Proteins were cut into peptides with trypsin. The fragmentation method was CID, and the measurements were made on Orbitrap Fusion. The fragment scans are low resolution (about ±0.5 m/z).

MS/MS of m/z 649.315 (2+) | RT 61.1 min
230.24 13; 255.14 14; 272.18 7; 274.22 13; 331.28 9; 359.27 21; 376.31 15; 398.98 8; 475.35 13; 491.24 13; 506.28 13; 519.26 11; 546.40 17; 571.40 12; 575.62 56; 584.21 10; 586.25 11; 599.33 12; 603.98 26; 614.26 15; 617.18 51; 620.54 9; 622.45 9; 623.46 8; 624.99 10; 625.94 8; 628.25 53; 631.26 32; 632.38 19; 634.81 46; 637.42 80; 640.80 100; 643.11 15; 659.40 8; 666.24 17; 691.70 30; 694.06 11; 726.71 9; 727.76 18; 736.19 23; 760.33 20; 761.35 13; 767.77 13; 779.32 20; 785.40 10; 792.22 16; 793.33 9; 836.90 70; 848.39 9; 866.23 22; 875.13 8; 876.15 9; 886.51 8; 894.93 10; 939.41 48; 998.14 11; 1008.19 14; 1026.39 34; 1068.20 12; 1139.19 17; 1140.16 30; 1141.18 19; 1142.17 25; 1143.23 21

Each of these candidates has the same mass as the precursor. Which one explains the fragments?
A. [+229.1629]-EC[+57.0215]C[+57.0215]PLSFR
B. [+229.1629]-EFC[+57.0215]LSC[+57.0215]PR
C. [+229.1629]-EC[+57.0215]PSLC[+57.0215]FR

B, i.e. [+229.1629]-EFC[+57.0215]LSC[+57.0215]PR. b and y ions matched to peaks: 4 for A, 11 for B and 4 for C.

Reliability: 99%
Peaks accounted for: 272.18 -> y2 | 519.26 -> y4 | 792.22 -> y6 | 939.41 -> y7 | 359.27 -> b1 | 506.28 -> b2 | 666.24 -> b3 | 779.32 -> b4 | 866.23 -> b5 | 1026.39 -> b6 | 255.14 -> y2-NH3 | 614.26 -> y5-H2O | 848.39 -> b5-H2O | 331.28 -> a1 | 793.33 -> y6 isotope